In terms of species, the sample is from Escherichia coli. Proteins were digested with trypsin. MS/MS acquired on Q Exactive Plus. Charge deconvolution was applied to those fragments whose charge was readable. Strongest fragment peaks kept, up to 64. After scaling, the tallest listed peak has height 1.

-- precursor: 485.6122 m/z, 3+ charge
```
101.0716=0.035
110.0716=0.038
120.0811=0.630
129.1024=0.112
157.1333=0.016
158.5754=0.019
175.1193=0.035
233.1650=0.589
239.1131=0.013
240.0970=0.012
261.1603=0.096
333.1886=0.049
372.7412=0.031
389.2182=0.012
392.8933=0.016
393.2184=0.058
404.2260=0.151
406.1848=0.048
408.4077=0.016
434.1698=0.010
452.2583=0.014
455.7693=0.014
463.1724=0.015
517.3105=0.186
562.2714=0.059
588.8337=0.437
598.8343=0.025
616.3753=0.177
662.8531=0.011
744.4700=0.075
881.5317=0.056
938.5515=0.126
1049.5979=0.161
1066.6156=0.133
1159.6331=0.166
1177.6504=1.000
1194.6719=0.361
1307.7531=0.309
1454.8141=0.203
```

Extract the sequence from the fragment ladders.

The 3+ precursor ion, m/z 485.6122, has neutral mass 1453.815 Da.

y ions: C-terminus first, starting mass water plus a proton (19.018):
y1 175.1193: +156.1015 = R
y3 333.1886: +158.0693 = a gap that fits A + S, or G + T (order open)
y4 404.2260: +71.0374 = A
y5 517.3105: +113.0845 = L/I
y6 616.3753: +99.0648 = V
y7 744.4700: +128.0947 = K
y8 881.5317: +137.0617 = H
y9 938.5515: +57.0198 = G
y10 1066.6156: +128.0641 = Q
y11 1194.6719: +128.0563 = Q
y12 1307.7531: +113.0812 = L/I
Delta mass, final y ion to intact peptide (MH+): 147.07 = F

b ions read from the N-terminal end; the starting point is a proton (1.007):
b2 261.1603: +260.1530 = a gap that fits F + L/I (order open)
b3 389.2182: +128.0579 = Q

Reading, N- to C-terminus: FLQQGHKVLA[158.0693 Da]R (unresolved stretches are given as masses). Any L could be I.

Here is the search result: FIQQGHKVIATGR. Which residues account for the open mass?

158.0693: TG, 158.069 by calculation
Total: 1453.815 Da calculated, 1453.815 Da from the precursor.

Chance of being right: 99%
Ions assigned:
y1: 175.1193
y3: 333.1886
y4: 404.2260
y5: 517.3105
y6: 616.3753
y7: 744.4700
y7^2: 372.7412
y8: 881.5317
y9: 938.5515
y10: 1066.6156
y11: 1194.6719
y12: 1307.7531
b2: 261.1603
b3: 389.2182
y10-17: 1049.5979
y11-17: 1177.6504
y11-18^2: 588.8337
a2: 233.1650
imm. Q: 101.0716
imm. H: 110.0716
imm. F: 120.0811